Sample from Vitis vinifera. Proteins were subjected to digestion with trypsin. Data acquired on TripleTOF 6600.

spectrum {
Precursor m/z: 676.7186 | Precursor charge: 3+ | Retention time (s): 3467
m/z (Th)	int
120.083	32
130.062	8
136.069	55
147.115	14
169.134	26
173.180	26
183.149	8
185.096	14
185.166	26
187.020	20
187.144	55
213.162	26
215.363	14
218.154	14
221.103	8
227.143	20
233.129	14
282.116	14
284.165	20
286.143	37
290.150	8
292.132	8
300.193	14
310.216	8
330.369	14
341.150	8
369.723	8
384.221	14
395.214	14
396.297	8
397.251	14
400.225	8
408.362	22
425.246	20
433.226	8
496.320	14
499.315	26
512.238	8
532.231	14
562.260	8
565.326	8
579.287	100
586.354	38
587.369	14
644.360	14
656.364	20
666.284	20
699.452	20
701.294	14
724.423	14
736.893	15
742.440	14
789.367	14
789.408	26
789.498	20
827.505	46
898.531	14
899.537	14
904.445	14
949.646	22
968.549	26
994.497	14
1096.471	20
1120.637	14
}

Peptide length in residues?
The peptide has 21 residues.

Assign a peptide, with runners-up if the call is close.
VISITLDPAGYAGALSPAIAK
Estimated probability: 0.99
Alternatives: none in contention

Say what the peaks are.
827.505 y9
586.354 y6
185.166 a2
213.162 b2
499.315 y5
699.452 y7
147.115 y1
218.154 y2
300.193 b3
496.320 b5-H2O
724.423 b7-H2O
742.440 b7
898.531 y10
899.537 y10 isotope
292.132 int(AGY)
341.150 int(DPAG)